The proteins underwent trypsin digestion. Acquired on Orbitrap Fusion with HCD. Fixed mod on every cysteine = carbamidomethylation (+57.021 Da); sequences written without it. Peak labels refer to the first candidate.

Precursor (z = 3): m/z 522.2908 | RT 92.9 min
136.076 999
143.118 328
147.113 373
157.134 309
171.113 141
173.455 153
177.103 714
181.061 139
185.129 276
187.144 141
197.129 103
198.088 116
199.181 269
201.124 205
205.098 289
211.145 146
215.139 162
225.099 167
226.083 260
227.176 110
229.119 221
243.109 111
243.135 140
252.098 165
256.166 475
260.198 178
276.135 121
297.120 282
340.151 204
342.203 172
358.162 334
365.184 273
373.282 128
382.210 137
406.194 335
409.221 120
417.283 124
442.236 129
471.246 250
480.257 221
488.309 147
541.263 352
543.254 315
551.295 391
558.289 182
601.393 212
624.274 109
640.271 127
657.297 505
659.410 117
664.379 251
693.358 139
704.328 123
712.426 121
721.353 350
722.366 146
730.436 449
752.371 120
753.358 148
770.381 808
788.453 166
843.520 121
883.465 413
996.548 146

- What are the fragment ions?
  * 147.113 = y1
* 406.194 = y4
* 543.254 = y5
* 657.297 = y6
* 770.381 = y7
* 883.465 = y8
* 442.236 = y8(2+)
* 996.548 = y9
* 243.109 = b2
* 640.271 = y6-17
* 752.371 = y7-18
* 753.358 = y7-17
* 225.099 = b2-18
* 226.083 = b2-17
* 297.120 = b3-17
* 409.221 = b4-18
* 480.257 = b5-18
* 551.295 = b6-18
* 664.379 = b7-18
* 256.166 = int AIA

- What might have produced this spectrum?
  QNAIAALILNHSGDK
Reliability: 0.90

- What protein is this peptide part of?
  Hydrolase, NUDIX family (HMPREF0397_0577, D5RBJ2), residues 32 to 46.

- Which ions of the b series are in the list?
  b2.